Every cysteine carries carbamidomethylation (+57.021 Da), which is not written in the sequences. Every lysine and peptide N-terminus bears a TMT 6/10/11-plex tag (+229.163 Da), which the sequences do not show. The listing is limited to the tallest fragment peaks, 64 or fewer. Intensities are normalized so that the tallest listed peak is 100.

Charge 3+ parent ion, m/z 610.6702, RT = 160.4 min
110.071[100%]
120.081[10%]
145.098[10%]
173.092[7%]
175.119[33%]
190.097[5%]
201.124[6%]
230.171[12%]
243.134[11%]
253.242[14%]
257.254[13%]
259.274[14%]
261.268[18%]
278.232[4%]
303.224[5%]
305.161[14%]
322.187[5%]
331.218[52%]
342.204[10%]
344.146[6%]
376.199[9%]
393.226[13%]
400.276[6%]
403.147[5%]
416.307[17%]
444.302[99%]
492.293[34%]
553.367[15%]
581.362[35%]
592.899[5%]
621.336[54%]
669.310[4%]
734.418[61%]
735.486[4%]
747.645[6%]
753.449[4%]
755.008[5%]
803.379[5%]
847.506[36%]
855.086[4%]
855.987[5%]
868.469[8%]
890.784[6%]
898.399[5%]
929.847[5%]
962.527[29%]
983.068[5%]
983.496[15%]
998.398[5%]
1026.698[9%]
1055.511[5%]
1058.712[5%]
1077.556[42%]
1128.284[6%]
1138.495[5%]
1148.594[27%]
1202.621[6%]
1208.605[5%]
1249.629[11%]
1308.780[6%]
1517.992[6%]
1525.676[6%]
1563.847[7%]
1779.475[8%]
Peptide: TIHTADDLLEVAFR
Confidence: 99%
Not ruled out: none
Modified residues: only the fixed ones
Calculated mass: 1828.9886 Da
Bonds covered: 13 of 13
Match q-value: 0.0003
Fragment assignments:
110.071[100%] (immonium H)
120.081[10%] (immonium F)
145.098[10%] (int TA-CO)
173.092[7%] (int TA)
175.119[33%] (y1)
190.097[5%] (?)
201.124[6%] (?)
230.171[12%] (intact tag)
243.134[11%] (int LE)
253.242[14%] (?)
257.254[13%] (?)
259.274[14%] (?)
261.268[18%] (?)
278.232[4%] (?)
303.224[5%] (a1)
305.161[14%] (y2-NH3)
322.187[5%] (y2)
331.218[52%] (b1)
342.204[10%] (int DLL)
344.146[6%] (int DDL)
376.199[9%] (y3-NH3)
393.226[13%] (y3)
400.276[6%] (?)
403.147[5%] (int TADD)
416.307[17%] (a2)
444.302[99%] (b2)
492.293[34%] (y4)
553.367[15%] (a3)
581.362[35%] (b3)
592.899[5%] (?)
621.336[54%] (y5)
669.310[4%] (?)
734.418[61%] (y6)
735.486[4%] (?)
747.645[6%] (?)
753.449[4%] (b5)
755.008[5%] (?)
803.379[5%] (?)
847.506[36%] (y7)
855.086[4%] (?)
855.987[5%] (?)
868.469[8%] (b6)
890.784[6%] (?)
898.399[5%] (?)
929.847[5%] (?)
962.527[29%] (y8)
983.068[5%] (?)
983.496[15%] (b7)
998.398[5%] (?)
1026.698[9%] (?)
1055.511[5%] (?)
1058.712[5%] (?)
1077.556[42%] (y9)
1128.284[6%] (?)
1138.495[5%] (?)
1148.594[27%] (y10)
1202.621[6%] (?)
1208.605[5%] (?)
1249.629[11%] (?)
1308.780[6%] (?)
1517.992[6%] (?)
1525.676[6%] (?)
1563.847[7%] (?)
1779.475[8%] (?)

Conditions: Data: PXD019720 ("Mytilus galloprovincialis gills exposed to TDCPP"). Sample from Mytilus galloprovincialis. The digest was prepared with trypsin. The spectra were recorded on LTQ Orbitrap Elite.